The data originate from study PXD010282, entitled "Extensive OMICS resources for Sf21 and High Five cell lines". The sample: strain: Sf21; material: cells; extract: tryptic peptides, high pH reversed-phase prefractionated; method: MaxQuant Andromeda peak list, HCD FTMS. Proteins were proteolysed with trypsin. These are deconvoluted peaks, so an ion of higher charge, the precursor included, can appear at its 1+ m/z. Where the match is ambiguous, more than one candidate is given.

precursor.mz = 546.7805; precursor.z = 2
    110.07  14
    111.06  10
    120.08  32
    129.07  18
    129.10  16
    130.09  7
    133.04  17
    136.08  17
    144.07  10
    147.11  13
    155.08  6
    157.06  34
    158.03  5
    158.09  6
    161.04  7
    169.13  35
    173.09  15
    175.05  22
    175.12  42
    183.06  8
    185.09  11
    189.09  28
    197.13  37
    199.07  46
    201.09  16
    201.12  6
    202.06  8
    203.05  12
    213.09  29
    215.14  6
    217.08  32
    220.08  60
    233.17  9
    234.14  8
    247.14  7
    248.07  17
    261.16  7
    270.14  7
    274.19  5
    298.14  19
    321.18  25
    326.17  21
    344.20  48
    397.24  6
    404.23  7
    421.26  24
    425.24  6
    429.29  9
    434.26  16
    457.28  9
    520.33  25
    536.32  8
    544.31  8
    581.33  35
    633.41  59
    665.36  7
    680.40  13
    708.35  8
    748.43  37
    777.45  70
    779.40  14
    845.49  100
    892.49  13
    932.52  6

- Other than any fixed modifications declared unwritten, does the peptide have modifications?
  Yes. What should be reported: carbamidomethylation on C1.

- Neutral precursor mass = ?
  1091.546 Da [(m/z − 1.00728) × 2].

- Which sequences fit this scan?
    C[+57.0215]SPDLVFVR (99%)

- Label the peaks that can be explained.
  y1 (175.12), y2 (274.19), y3 (421.26), y4 (520.33), y5 (633.41), y6 (748.43), y7 (845.49), y8 (932.52), b2 (248.07), y1-17 (158.09), y3-17 (404.23), a1 (133.04), a2 (220.08), internal PDL (326.17), internal PDLV (425.24), imm(F) (120.08)

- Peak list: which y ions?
  y1, y2, y3, y4, y5, y6, y7 and y8.

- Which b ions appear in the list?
  b2.

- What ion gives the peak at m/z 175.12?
  The identity of the m/z 175.12 peak is y1: the last residue (R), charge 1+.

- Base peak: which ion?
  m/z 845.49 is assigned as y7, that is, the last 7 residues (PDLVFVR), charge 1+.